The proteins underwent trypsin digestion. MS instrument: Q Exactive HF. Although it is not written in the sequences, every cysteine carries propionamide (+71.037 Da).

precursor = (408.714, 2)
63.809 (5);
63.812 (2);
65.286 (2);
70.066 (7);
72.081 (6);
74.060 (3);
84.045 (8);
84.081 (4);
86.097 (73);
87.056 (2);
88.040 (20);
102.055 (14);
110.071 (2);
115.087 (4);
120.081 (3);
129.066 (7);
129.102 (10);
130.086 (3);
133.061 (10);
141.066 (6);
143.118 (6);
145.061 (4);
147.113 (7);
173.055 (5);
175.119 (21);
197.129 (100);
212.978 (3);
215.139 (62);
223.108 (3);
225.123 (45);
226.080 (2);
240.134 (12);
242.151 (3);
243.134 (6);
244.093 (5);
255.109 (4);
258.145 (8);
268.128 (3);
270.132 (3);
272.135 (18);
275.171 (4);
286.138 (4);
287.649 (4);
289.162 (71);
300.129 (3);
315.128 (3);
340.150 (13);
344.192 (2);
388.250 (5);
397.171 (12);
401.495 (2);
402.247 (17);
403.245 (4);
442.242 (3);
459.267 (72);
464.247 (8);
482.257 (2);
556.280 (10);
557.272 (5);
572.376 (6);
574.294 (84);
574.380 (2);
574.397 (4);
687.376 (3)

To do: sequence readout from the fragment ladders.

Precursor record: m/z 408.714 | charge 2+ | neutral mass 815.413 Da.

y ions: C-terminus first, starting mass water plus a proton (19.018):
y1 175.119: +156.101 = R
y2 289.162: +114.043 = N
y3 402.247: +113.085 = L/I
y4 459.267: +57.020 = G
y5 574.294: +115.027 = D
y6 687.376: +113.082 = L/I
Interval from the last y ion to the full peptide (MH+): 129.04 = E

The peptide that matches is ELDGINR, with a calculated mass of 815.414 Da. Caveat: nothing in these steps tells L from I.

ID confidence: 0.99
What each peak is: {"84.045": "immonium E-H2O", "86.097": "immonium L/I", "87.056": "immonium N", "88.040": "immonium D", "102.055": "a1", "145.061": "internal-DG-CO", "173.055": "internal-DG", "175.119": "y1", "215.139": "a2", "225.123": "b2-H2O", "243.134": "b2", "272.135": "y2-NH3", "286.138": "internal-LDG", "287.649": "y5++", "289.162": "y2", "340.150": "b3-H2O", "344.192": "y6++", "397.171": "b4-H2O", "402.247": "y3", "442.242": "y4-NH3", "459.267": "y4", "556.280": "y5-H2O", "557.272": "y5-NH3", "574.294": "y5", "687.376": "y6"}